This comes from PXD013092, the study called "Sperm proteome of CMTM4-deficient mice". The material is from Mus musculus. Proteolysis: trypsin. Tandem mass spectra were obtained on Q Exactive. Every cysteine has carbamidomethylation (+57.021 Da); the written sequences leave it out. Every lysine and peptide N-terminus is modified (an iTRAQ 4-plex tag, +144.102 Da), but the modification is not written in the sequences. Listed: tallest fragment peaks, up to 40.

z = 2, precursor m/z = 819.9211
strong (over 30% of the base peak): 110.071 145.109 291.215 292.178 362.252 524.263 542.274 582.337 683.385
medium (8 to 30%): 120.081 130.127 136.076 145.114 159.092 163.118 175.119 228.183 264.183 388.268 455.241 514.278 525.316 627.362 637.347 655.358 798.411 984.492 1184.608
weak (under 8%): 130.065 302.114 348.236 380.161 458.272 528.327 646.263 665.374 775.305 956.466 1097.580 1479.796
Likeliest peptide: FYSLWDTGYAK
Confidence: 0.99
Close rivals: none in contention
Calculated monoisotopic mass: 1637.8333 Da
Backbone bonds with an ion: 10 of 10
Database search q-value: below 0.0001
Protein match: Dolichyl-diphosphooligosaccharide--protein glycosyltransferase subunit STT3B (Stt3b, Q3TDQ1)
Location: 381-391
Observed mass: 1637.828 Da
Labelled peaks: imm. F at 120.08 | imm. Y at 136.08 | whole tag at 145.11 | imm. W at 159.09 | a(1)+ at 264.18 | y(1)+ at 291.22 | b(1)+ at 292.18 | WD internal at 302.11 | y(2)+ at 362.25 | b(2)+ at 455.24 | a(3)+ at 514.28 | b(3)-H2O+ at 524.26 | y(3)+ at 525.32 | b(3)+ at 542.27 | y(4)+ at 582.34 | a(4)+ at 627.36 | b(4)-H2O+ at 637.35 | b(4)+ at 655.36 | y(5)-H2O+ at 665.37 | y(5)+ at 683.39 | y(6)+ at 798.41 | b(6)+ at 956.47 | y(7)+ at 984.49 | y(8)+ at 1097.58 | y(9)+ at 1184.61